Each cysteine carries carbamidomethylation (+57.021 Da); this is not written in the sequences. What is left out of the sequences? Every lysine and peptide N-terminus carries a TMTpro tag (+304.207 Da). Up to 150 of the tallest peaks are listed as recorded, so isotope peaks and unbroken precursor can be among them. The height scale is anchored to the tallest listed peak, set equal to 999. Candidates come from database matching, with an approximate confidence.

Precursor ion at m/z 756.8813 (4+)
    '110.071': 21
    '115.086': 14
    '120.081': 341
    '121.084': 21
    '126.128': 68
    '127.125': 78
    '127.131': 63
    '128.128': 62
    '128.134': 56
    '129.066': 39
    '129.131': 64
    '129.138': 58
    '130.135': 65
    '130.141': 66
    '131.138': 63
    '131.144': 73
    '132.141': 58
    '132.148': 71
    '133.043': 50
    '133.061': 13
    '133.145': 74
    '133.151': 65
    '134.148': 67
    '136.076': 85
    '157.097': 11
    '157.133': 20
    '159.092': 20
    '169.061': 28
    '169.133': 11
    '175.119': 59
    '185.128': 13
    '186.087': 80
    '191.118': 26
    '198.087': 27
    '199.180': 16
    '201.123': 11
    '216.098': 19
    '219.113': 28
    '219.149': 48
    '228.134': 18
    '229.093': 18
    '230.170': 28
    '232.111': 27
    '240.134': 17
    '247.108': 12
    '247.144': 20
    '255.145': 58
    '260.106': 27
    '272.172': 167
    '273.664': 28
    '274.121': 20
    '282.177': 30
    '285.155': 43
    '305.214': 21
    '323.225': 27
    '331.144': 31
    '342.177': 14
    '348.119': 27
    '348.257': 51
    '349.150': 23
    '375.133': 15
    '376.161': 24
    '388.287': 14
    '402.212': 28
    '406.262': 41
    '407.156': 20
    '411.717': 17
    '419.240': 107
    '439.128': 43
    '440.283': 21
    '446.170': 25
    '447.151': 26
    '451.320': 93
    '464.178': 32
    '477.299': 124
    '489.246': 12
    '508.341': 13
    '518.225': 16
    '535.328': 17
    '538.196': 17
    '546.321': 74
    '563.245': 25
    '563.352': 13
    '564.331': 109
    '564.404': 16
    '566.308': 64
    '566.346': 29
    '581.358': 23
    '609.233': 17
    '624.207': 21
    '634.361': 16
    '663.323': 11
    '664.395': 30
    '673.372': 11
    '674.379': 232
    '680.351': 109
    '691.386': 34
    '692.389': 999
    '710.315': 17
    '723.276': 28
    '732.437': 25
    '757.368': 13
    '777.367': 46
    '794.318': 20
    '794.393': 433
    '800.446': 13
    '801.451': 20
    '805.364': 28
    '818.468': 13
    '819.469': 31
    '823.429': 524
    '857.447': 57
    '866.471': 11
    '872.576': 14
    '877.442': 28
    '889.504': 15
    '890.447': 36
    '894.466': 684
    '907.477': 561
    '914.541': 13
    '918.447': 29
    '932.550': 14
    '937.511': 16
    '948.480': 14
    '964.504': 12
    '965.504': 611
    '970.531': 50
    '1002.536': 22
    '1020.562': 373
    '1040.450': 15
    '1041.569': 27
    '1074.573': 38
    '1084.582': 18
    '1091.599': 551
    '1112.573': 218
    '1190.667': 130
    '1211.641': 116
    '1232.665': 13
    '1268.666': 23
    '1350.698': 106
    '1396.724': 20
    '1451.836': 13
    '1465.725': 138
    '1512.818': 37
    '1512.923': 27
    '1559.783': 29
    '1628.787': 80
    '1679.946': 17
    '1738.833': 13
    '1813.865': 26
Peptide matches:
* TASQMAAFVGQYDCVAIINNFFPR (99%)
Formula: C130[13C]7H207N33[15N]2O38S2
Calculated monoisotopic mass: 3023.4958 Da
Precursor error: +0.1 ppm
Bond coverage: 23 of 23
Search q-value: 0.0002
Protein: Ankyrin repeat and MYND domain containing 2 (Ankmy2, A0ABK0LW01)
Location: 179-202
Species: Rattus norvegicus
Neutral mass: 3023.496 Da
Order taken from the database: none
Matched peaks: b4 692.389; b6 894.466; b7 965.504; y7 907.477; y9 1091.599; b5 823.429; y6 794.393; y8 1020.562; immonium F 120.081; b4-H2O 674.379; b8 1112.573; y2 272.172; y12 1465.725; y10 1190.667; b2 477.299; b9 1211.641; y5 680.351; b3 564.331; y3 419.240; y11 1350.698; immonium Y 136.076; GQ internal 186.087; y13 1628.787; reporter 127.125; b3-H2O 546.321; reporter 133.145; reporter 131.144; reporter 132.148; reporter 126.128; reporter 134.148; reporter 130.141; reporter 133.151; reporter 130.135; reporter 129.131; y4 566.308; reporter 127.131; reporter 131.138; reporter 128.128; y1 175.119; y2-NH3 255.145; reporter 132.141; reporter 129.138; reporter 128.134; immonium C(cam) 133.043; FV-CO internal 219.149; y6-NH3 777.367; YDC internal 439.128; VGQ internal 285.155; b1 406.262; y9-NH3 1074.573; y7-NH3 890.447; GQYD internal 464.178; QMA internal 331.144; a4 664.395; b12 1559.783; AF internal 219.113; b6-NH3 877.442; y3-NH3 402.212; SQ-H2O internal 198.087; QM internal 260.106; QM-CO internal 232.111; y15 1813.865; AF-CO internal 191.118; DCVA internal 446.170; NNF internal 376.161; GQY internal 349.150; b10 1268.666; immonium F isotope 121.084; tag ion 305.214; AI-CO internal 157.133; QYD internal 407.156; MAA internal 274.121; b11 1396.724; FV internal 247.144; SQ internal 216.098; NN internal 229.093; IN internal 228.134; a8 1084.582; YDCV internal 538.196; a7 937.511; DCV internal 375.133; b7-NH3 948.480; INN internal 342.177; AI internal 185.128; y14-H2O 1738.833; INNF internal 489.246; VG internal 157.097; y5-NH3 663.323; a6 866.471

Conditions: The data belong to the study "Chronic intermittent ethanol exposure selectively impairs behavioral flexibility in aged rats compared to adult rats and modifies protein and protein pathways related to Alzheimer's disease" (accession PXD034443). Sampled organism(s): Rattus norvegicus. enzyme=trypsin. Spectrometer: Q Exactive HF.